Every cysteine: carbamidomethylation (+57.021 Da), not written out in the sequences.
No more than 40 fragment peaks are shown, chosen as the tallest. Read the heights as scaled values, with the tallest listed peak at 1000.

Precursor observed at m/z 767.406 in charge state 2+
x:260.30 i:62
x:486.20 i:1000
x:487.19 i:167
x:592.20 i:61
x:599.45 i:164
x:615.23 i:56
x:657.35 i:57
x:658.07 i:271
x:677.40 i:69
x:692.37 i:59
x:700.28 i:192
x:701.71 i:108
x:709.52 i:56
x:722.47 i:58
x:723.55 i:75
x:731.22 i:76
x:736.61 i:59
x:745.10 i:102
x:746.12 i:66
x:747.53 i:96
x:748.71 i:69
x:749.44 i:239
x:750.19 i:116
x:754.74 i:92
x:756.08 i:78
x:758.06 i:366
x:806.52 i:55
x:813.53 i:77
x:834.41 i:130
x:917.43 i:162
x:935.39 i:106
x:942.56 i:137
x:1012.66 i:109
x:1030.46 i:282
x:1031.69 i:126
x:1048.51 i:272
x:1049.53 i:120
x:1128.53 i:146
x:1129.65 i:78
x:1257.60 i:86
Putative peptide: YLEGEEITIPELK
P(correct): 99%
Chemical formula: C70H112N14O24
Theoretical neutral mass: 1532.7974 Da
Share of listed intensity explained: 63%
Backbone bonds with an ion: 8 of 12
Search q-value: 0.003
Measured neutral mass: 1532.797 Da
Assignments:
x:260.30 i:62 id:y2
x:486.20 i:1000 id:y4
x:487.19 i:167 id:y4 isotope
x:592.20 i:61 id:b5
x:599.45 i:164 id:y5
x:615.23 i:56 id:?
x:657.35 i:57 id:?
x:658.07 i:271 id:?
x:677.40 i:69 id:?
x:692.37 i:59 id:?
x:700.28 i:192 id:y6
x:701.71 i:108 id:?
x:709.52 i:56 id:?
x:722.47 i:58 id:?
x:723.55 i:75 id:?
x:731.22 i:76 id:?
x:736.61 i:59 id:?
x:745.10 i:102 id:?
x:746.12 i:66 id:?
x:747.53 i:96 id:?
x:748.71 i:69 id:?
x:749.44 i:239 id:?
x:750.19 i:116 id:?
x:754.74 i:92 id:?
x:756.08 i:78 id:?
x:758.06 i:366 id:p-H2O++
x:806.52 i:55 id:?
x:813.53 i:77 id:y7
x:834.41 i:130 id:b7
x:917.43 i:162 id:b8-H2O
x:935.39 i:106 id:b8
x:942.56 i:137 id:y8
x:1012.66 i:109 id:?
x:1030.46 i:282 id:b9-H2O
x:1031.69 i:126 id:?
x:1048.51 i:272 id:b9
x:1049.53 i:120 id:b9 isotope
x:1128.53 i:146 id:y10
x:1129.65 i:78 id:y10 isotope
x:1257.60 i:86 id:y11

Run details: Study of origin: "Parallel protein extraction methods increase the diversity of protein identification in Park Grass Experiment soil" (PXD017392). Recorded for this sample: organism: uncultivated soil bacteria; material: soil (bacterial protein); setting: grassland soil, untreated control area, 5-10 cm depth. Protease: trypsin. Data acquired on LTQ Orbitrap. Fragments were measured at unit resolution, so match them within 0.5 m/z.